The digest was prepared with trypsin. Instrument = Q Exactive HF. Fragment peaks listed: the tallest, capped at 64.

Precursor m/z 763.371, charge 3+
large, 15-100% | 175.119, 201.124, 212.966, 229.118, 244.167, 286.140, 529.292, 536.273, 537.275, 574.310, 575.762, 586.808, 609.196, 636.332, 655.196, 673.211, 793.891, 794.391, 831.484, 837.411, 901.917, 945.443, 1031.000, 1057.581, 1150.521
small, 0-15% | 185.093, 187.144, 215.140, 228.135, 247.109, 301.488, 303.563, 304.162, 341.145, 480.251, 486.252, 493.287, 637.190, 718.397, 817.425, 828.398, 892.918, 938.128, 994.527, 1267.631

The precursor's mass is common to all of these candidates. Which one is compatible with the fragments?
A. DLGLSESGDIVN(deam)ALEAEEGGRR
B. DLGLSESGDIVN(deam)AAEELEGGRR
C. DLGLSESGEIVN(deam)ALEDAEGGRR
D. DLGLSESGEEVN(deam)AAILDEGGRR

D, i.e. DLGLSESGEEVN(deam)AAILDEGGRR.

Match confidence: firm
Identified fragments: y1 (175.119); a2 (201.124); b2 (229.118); b3 (286.140); b5 (486.252); y10 2+ (529.292); y5 (574.310); y11 2+ (586.808); y12 2+ (636.332); y15 2+ (793.891); y15 2+ isotope (794.391); y16-H2O 2+ (828.398); y16 2+ (837.411); y17-H2O 2+ (892.918); y17 2+ (901.917); y18 2+ (945.443); y10 (1057.581)